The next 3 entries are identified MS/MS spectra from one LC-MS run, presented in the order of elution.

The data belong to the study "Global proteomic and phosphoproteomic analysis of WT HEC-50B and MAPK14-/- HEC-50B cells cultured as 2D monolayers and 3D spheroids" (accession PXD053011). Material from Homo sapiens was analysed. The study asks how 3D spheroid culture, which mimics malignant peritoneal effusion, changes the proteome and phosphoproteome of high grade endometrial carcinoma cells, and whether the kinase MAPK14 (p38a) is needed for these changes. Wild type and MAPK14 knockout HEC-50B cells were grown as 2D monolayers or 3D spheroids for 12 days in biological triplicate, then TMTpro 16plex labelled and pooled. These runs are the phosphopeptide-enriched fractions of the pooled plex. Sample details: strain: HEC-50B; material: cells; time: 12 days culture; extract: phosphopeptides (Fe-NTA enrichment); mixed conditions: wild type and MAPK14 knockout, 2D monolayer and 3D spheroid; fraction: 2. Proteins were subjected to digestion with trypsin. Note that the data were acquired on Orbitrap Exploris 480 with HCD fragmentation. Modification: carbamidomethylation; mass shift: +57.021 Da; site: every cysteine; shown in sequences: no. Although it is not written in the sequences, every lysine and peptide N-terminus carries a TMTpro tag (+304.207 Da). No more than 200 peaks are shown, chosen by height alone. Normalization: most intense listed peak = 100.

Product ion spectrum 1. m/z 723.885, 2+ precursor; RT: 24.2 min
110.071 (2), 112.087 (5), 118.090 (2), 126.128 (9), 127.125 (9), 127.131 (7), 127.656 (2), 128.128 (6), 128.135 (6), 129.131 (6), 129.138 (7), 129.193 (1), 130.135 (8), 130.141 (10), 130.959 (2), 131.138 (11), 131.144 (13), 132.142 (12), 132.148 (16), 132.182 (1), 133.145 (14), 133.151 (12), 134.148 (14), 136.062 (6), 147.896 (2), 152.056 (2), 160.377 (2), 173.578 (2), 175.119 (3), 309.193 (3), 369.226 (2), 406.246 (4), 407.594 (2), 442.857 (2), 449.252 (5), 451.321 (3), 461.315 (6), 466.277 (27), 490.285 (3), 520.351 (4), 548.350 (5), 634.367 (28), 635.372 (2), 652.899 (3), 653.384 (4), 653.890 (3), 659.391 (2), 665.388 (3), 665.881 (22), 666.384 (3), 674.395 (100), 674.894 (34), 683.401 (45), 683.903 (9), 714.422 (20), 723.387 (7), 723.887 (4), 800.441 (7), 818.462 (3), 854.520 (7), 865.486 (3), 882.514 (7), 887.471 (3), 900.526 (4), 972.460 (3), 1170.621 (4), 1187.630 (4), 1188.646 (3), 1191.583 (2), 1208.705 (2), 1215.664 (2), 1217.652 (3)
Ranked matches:
* RSPS(ph)PAPPPR as its M+1 isotope	95%
Protein match: Serine/arginine repetitive matrix protein 1 (SRRM1, Q8IYB3); Taxon: Homo sapiens
Fragment ions:
112.09 → imm R-17
126.13 → reporter
127.13 → reporter
127.13 → reporter
128.13 → reporter
128.14 → reporter
129.13 → reporter
129.14 → reporter
130.14 → reporter
130.14 → reporter
131.14 → reporter
131.14 → reporter
132.14 → reporter
132.15 → reporter
133.15 → reporter
133.15 → reporter
134.15 → reporter
175.12 → y1
369.23 → y3
449.25 → y4-17
461.32 → b1
466.28 → y4
490.29 → b7-98^2
520.35 → a2
548.35 → b2
634.37 → y6
635.37 → y6+i
674.40 → p-98^2
674.89 → p-98^2+i
714.42 → b4-98
723.39 → p^2
723.89 → p^2+i
800.44 → y8-98
882.51 → b6-98
887.47 → y9-98

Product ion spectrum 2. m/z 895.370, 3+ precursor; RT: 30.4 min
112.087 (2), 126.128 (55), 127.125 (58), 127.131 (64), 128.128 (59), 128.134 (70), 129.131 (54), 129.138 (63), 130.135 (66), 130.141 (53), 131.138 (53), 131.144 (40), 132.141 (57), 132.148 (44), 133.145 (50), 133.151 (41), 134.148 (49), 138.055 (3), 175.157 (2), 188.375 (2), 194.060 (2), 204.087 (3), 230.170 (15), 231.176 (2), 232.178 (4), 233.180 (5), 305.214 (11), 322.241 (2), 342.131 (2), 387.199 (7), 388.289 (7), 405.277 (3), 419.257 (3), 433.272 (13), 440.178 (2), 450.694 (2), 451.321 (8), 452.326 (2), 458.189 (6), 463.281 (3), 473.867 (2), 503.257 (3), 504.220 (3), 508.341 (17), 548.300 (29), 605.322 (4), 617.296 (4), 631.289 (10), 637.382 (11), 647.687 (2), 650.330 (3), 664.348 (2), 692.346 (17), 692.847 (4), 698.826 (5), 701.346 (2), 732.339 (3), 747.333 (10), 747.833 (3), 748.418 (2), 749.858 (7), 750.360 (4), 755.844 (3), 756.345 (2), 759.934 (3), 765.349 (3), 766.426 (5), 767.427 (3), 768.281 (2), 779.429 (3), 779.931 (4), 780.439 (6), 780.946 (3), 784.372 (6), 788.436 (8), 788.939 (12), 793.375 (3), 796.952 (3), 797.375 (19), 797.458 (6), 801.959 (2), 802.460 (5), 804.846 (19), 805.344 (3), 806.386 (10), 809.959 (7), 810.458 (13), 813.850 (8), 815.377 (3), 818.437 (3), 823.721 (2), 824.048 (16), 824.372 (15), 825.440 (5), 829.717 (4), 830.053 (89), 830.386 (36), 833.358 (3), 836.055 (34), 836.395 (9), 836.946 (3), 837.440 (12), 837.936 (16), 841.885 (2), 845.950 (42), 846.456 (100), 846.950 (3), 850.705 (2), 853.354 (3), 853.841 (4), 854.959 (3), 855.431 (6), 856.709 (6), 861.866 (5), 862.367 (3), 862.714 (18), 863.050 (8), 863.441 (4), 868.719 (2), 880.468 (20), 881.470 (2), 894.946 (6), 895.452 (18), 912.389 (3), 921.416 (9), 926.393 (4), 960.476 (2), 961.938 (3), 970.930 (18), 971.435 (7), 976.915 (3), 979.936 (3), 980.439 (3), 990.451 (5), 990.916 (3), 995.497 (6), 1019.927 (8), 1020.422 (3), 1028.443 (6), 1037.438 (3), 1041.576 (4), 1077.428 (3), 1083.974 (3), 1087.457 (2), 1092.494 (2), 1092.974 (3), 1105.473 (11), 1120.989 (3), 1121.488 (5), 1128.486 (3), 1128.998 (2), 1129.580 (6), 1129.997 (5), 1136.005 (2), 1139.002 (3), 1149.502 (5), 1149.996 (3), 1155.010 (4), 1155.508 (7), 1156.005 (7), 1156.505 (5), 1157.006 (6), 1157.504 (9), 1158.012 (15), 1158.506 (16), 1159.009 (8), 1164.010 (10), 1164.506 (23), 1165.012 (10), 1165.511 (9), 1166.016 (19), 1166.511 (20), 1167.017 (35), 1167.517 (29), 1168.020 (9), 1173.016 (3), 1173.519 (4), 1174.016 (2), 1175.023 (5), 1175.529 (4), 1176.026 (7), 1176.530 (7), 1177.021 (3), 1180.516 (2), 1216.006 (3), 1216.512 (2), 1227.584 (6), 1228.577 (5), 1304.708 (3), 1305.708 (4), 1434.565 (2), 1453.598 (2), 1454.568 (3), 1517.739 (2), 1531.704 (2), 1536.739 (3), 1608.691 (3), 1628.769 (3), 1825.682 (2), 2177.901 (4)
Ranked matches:
* QN(deam)GS(ph)NDS(ph)DRYSDNEEGK	90%
Protein match: Lamina-associated polypeptide 2, isoform alpha (TMPO, P42166); Taxon: Homo sapiens
Fragment ions:
112.09 → imm R-17
126.13 → reporter
127.13 → reporter
127.13 → reporter
128.13 → reporter
128.13 → reporter
129.13 → reporter
129.14 → reporter
130.14 → reporter
130.14 → reporter
131.14 → reporter
131.14 → reporter
132.14 → reporter
132.15 → reporter
133.15 → reporter
133.15 → reporter
134.15 → reporter
305.21 → intact tag
405.28 → a1
433.27 → b1
451.32 → y1
452.33 → y1+i
508.34 → y2
548.30 → b2
605.32 → b3
637.38 → y3
692.35 → y9-18^2
692.85 → y9-18^2+i
701.35 → y9^2
748.42 → y4-18
749.86 → y10-18^2
750.36 → y10-18^2+i
766.43 → y4
767.43 → y4+i
793.38 → y11-98^2
833.36 → y11-18^2
853.84 → b12-98^2
862.71 → p-98^3
863.05 → p-98^3+i
863.44 → y5-17
880.47 → y5
881.47 → y5+i
995.50 → y6
1019.93 → y15-98^2
1020.42 → y15-98^2+i
1077.43 → y16-98^2
1227.58 → y8-18

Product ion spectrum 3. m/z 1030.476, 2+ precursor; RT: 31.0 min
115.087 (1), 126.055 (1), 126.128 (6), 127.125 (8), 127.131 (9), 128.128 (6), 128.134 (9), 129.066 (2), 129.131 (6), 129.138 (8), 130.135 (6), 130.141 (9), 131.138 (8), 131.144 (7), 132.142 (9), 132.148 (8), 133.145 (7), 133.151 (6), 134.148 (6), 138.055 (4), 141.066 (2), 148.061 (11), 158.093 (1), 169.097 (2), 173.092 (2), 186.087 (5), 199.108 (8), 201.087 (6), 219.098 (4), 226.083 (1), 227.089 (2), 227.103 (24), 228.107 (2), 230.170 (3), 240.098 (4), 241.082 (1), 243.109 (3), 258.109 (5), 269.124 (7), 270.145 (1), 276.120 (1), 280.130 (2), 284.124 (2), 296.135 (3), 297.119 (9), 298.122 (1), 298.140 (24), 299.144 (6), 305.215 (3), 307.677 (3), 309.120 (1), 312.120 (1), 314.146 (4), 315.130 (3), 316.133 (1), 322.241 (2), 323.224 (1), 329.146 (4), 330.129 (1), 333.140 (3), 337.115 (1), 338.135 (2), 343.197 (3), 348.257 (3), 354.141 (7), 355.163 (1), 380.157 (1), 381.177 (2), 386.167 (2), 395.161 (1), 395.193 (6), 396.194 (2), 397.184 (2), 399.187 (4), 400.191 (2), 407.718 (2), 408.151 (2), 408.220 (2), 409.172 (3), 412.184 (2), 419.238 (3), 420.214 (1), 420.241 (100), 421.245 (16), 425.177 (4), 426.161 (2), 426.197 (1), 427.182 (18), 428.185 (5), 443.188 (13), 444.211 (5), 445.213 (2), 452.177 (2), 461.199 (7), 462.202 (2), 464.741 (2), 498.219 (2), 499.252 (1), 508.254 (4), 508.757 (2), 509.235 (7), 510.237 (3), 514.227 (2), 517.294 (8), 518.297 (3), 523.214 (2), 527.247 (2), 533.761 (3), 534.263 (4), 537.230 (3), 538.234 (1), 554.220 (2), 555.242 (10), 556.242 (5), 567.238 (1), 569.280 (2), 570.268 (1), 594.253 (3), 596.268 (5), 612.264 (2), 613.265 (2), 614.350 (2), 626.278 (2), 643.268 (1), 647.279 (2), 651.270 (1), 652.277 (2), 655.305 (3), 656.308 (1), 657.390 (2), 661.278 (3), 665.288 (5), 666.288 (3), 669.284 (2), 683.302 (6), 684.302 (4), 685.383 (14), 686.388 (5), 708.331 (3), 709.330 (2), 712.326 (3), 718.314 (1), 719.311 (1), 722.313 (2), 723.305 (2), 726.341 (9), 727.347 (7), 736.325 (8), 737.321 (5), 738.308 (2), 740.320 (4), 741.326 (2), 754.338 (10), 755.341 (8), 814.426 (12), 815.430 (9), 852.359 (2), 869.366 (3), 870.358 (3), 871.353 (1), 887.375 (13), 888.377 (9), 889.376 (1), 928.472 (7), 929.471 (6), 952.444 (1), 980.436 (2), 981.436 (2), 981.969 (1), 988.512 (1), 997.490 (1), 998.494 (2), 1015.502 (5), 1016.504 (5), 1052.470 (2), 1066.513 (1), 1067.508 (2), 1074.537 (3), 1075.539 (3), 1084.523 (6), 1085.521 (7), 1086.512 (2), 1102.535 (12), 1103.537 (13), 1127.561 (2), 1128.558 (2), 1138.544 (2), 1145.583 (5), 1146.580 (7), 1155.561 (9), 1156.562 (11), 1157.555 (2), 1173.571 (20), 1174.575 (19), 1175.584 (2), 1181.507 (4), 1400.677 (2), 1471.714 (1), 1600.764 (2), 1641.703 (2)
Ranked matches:
* DPPAENSSAPEAEQGGAE	99%
Protein match: Y-box-binding protein 1 (YBX1, P67809); Taxon: Homo sapiens
Fragment ions:
126.13 → reporter
127.13 → reporter
127.13 → reporter
128.13 → reporter
128.13 → reporter
129.07 → int(GA)
129.13 → reporter
129.14 → reporter
130.14 → reporter
130.14 → reporter
131.14 → reporter
131.14 → reporter
132.14 → reporter
132.15 → reporter
133.15 → reporter
133.15 → reporter
134.15 → reporter
148.06 → y1
158.09 → int(QG-28)
169.10 → int(PA)
186.09 → int(QG)
199.11 → int(PE-28)
201.09 → y2-18
219.10 → y2
227.10 → int(PE)
228.11 → int(PE)+i
243.11 → int(QGG)
258.11 → y3-18
276.12 → y3
280.13 → int(PAE-18)
298.14 → int(PAE)
299.14 → int(PAE)+i
305.22 → intact tag
312.12 → int(EAE-18)
314.15 → int(QGGA)
315.13 → y4-18
316.13 → y4-18+i
329.15 → int(AEQ)
330.13 → int(EAE)
333.14 → y4
386.17 → int(AEQG)
395.19 → int(PPAE)
396.19 → int(PPAE)+i
412.18 → int(PAEN)
420.24 → b1
421.25 → b1+i
427.18 → int(PEAE)
428.19 → int(PEAE)+i
443.19 → y5-18
461.20 → y5
462.20 → y5+i
509.24 → int(PPAEN)
510.24 → int(PPAEN)+i
517.29 → b2
518.30 → b2+i
555.24 → int(PEAEQ)
556.24 → int(PEAEQ)+i
596.27 → int(PPAENS)
612.26 → int(PEAEQG)
613.27 → int(PEAEQG)+i
614.35 → b3
643.27 → y7-18
657.39 → a4
661.28 → y7
685.38 → b4
686.39 → b4+i
814.43 → b5
815.43 → b5+i
869.37 → y9-18
887.38 → y9
888.38 → y9+i
889.38 → y9+2i
928.47 → b6
929.47 → b6+i
997.49 → b7-18
998.49 → b7-18+i
1015.50 → b7
1016.50 → b7+i
1074.54 → a8
1075.54 → a8+i
1084.52 → b8-18
1085.52 → b8-18+i
1102.54 → b8
1103.54 → b8+i
1145.58 → a9
1146.58 → a9+i
1155.56 → b9-18
1156.56 → b9-18+i
1173.57 → b9
1174.58 → b9+i
1175.58 → b9+2i